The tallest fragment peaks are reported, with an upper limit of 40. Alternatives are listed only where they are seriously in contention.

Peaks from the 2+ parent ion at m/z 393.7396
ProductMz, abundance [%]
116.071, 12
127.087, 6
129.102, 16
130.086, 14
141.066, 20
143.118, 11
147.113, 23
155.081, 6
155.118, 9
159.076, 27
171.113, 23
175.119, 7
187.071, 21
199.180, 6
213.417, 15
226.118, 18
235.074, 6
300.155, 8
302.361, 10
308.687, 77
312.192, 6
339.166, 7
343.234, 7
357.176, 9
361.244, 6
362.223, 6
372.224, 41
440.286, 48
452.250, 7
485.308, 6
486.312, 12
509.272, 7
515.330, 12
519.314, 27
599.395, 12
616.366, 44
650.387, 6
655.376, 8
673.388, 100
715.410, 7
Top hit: IGPGTTIK
Confidence in the match: high, 99%
Chemical formula: C35H63N9O11 | Calculated mass: 785.4647 Da | Mass error: -0.1 ppm | Intensity explained: 61% | Backbone bonds with an ion: 5 of 7 | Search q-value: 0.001 | Observed mass: 785.465 Da | Order not fixed by the main ion series: G4-T5, T6-I7
Assigned peaks:
GP-CO internal: 127.087
y1-H2O+: 129.102
y1-NH3+: 130.086
GT-H2O internal: 141.066
a2+: 143.118
y1+: 147.113
GP internal: 155.081
GT internal: 159.076
b2+: 171.113
y6++: 308.687
y3-H2O+: 343.234
PGTT internal: 357.176
y3+: 361.244
b6-H2O+: 509.272
y5+: 519.314
y6+: 616.366
y7-H2O+: 655.376
y7+: 673.388

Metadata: Sample source (organism): Legionella pneumophila. The proteins underwent trypsin digestion. Instrument = Q Exactive; fragmentation = HCD.